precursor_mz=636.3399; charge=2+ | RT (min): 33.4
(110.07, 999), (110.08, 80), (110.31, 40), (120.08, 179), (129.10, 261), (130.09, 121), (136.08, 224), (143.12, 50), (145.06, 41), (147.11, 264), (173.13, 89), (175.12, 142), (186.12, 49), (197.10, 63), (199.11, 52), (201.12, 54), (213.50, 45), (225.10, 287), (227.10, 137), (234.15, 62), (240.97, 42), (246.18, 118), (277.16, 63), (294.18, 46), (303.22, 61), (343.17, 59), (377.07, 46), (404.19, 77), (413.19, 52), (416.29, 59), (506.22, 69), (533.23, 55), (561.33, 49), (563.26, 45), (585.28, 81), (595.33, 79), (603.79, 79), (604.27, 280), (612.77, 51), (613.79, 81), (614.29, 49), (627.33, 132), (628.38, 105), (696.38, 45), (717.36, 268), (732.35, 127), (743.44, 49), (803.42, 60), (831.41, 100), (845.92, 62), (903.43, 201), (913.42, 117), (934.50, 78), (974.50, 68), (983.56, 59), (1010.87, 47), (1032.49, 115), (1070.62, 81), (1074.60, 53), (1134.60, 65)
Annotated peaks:
m/z 147.11: y1 +K
m/z 246.18: y2 +V
m/z 416.29: y4 +GI
m/z 934.50: y8
m/z 1134.60: y10 +SL
m/z 225.10: b2 +HS
m/z 913.42: b8
m/z 129.10: y1-H2O
m/z 130.09: y1-NH3
m/z 803.42: y7-H2O
m/z 1070.62: y10-CH4SO
m/z 197.10: a2
m/z 627.33: precursor-H2O++
m/z 110.07: imm(H)
Peptide: HSLLEM[+15.9949]EGIVK 99%
Modifications: oxidation on M6
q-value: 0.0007
Residues whose order the peaks leave open: L4-E7
Probable second peptide in the scan: RANNEFVVTNMPLDKR, charge 3, m/z 635.33; its peaks: y1 175.12, y2 303.22, b5 585.28, y5 628.38, b6 732.35, b7 831.41

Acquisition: The analysed material came from Saccharomyces cerevisiae. Experimental condition: material: mitochondria; genotype: fmp40 deletion; method: Orbitrap Exploris 480, DDA positive mode. Protease for the digest: trypsin. Fragmentation = HCD.